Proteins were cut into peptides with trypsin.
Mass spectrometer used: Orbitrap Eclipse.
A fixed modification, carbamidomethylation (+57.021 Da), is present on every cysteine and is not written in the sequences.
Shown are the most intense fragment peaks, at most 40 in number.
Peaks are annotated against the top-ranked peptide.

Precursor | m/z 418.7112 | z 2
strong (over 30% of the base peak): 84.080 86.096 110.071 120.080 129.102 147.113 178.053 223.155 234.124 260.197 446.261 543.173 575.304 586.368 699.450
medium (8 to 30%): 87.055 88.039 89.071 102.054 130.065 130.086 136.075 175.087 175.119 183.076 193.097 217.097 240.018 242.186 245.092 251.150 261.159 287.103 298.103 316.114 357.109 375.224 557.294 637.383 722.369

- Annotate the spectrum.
  - imm K-NH3, 84.080
- imm L/I, 86.096
- a1, 87.055
- imm D, 88.039
- imm E, 102.054
- imm F, 120.080
- y1-H2O, 129.102
- y1-NH3, 130.086
- y1, 147.113
- a2, 234.124
- y2-H2O, 242.186
- b2-NH3, 245.092
- y2, 260.197
- internal EAD-H2O, 298.103
- internal EAD, 316.114
- y3, 375.224
- y4, 446.261
- y5-H2O, 557.294
- y5, 575.304
- y6, 722.369

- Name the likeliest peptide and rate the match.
  NFEADLK 0.99

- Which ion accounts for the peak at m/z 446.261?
  m/z 446.261 is labelled y4, which refers to the last 4 residues (ADLK), charge 1+.